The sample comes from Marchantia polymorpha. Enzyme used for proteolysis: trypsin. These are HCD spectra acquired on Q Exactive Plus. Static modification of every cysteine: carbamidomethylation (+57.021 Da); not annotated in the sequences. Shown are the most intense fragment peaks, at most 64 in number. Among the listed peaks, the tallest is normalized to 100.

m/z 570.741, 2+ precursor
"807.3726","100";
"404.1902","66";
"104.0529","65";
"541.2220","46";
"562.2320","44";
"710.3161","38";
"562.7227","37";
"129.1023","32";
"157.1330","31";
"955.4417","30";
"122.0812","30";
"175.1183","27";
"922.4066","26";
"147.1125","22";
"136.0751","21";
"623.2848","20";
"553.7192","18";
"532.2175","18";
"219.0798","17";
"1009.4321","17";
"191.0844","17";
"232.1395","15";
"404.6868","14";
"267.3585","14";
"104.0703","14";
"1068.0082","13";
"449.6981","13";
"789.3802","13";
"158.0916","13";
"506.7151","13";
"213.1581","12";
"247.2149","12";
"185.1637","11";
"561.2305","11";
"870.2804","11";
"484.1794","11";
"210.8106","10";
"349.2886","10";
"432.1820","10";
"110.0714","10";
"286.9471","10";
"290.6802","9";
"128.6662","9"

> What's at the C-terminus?
Arginine, written R.

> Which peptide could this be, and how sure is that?
MSDPSGNYGGR (prob. 0.99)

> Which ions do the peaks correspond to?
175.1183 is y1, 232.1395 is y2, 623.2848 is y6, 710.3161 is y7, 807.3726 is y8, 404.1902 is y8++, 922.4066 is y9, 1009.4321 is y10, 219.0798 is b2, 158.0916 is y1-NH3, 191.0844 is a2, 562.2320 is prec-NH3++, 104.0529 is imm. M, 136.0751 is imm. Y